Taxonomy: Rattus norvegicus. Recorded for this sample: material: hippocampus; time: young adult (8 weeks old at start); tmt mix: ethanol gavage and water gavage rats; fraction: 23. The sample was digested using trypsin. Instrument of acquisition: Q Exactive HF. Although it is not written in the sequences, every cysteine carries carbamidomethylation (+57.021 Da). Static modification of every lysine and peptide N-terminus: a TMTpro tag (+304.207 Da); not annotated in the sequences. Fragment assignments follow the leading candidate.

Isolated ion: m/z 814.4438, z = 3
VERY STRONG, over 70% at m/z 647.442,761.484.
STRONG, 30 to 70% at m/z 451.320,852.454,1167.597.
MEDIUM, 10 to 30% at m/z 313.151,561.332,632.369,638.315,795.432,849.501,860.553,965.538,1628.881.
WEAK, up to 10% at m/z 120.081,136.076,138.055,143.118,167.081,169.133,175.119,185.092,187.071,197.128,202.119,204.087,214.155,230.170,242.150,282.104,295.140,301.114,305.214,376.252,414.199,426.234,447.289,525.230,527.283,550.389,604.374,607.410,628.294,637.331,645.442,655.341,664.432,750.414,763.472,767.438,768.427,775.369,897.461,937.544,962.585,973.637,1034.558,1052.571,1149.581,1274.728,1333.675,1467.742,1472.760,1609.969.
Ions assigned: {"136.076": "imm(Y)", "167.081": "int(PS-H2O)", "169.133": "int(PV-CO)", "185.092": "int(PS)", "197.128": "int(PV)", "214.155": "int(QI-CO)", "242.150": "int(QI)", "295.140": "int(PSQ-H2O)", "305.214": "tag ion", "313.151": "int(PSQ)", "376.252": "b1", "426.234": "int(PSQI)", "447.289": "b2", "451.320": "y1", "550.389": "y2", "561.332": "b3", "604.374": "a4", "628.294": "int(PSQISD)", "632.369": "b4", "647.442": "y3", "767.438": "a5", "795.432": "b5", "849.501": "y5", "852.454": "b6", "937.544": "a7", "962.585": "y6", "965.538": "b7", "1034.558": "b8-H2O", "1052.571": "b8", "1149.581": "b9-H2O", "1167.597": "b9", "1274.728": "y9", "1333.675": "b11-H2O", "1628.881": "y13-H2O"}
Peptide call: AANAYGISDPSQISDPVK, 99%
Modifications: only the fixed ones; Calculated mass: 2440.3095 Da; Precursor mass error: +0.0 ppm; Share of listed intensity explained: 65%; Bond coverage: 14 of 17; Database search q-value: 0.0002; Protein: Roundabout homolog 1 (Robo1, O55005); Order not shown by the fragments: P10-Q12, S14-D15